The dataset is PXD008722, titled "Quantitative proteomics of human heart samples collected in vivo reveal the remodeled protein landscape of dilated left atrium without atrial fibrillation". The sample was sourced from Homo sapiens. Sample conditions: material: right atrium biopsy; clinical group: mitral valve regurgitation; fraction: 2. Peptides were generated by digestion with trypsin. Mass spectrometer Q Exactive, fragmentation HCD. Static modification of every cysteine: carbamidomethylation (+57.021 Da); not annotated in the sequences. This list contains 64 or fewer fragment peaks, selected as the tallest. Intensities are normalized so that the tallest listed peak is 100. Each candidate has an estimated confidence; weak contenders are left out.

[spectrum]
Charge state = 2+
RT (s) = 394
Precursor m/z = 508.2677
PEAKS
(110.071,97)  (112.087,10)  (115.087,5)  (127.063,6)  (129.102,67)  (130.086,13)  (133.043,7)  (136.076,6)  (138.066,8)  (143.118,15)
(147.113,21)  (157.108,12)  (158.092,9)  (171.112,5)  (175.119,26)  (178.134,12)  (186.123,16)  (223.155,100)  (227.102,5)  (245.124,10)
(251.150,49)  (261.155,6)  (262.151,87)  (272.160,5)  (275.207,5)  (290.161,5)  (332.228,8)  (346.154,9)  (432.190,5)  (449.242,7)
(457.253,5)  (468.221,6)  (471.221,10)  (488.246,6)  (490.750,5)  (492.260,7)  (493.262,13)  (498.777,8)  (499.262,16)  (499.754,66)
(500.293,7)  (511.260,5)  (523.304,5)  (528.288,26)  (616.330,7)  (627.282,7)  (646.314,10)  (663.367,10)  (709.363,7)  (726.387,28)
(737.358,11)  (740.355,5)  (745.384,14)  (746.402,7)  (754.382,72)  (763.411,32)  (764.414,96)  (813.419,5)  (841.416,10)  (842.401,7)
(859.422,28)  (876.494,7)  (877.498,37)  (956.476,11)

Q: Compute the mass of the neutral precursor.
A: By the relation M = (m/z − 1.00728) × 2, M is 1014.521 Da.

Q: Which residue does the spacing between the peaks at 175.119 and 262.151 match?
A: The difference is 87.032, which corresponds to serine (S), residue mass 87.032.

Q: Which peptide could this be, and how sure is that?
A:
* RNVSAPESR: 0.99

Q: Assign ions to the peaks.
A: {"y1": 175.119, "y2": 262.151, "y4": 488.246, "y6": 646.314, "y7": 745.384, "y8": 859.422, "b4": 457.253, "b5": 528.288, "b7": 754.382, "b8": 841.416, "y1-18": 157.108, "y1-17": 158.092, "y2-17": 245.124, "y4-17": 471.221, "y8-17": 842.401, "b5-17": 511.260, "b7-17": 737.358, "a5": 500.293, "a7": 726.387, "a8": 813.419, "parent-18(2+)": 499.262, "parent-17(2+)": 499.754, "imm(R-17)": 112.087}
Probable co-eluting peptide: HITGLCGKK (2+, m/z 507.28): y1 147.113, b2 251.150, y2 275.207, y3 332.228, y4 492.260, y7 763.411, y8 876.494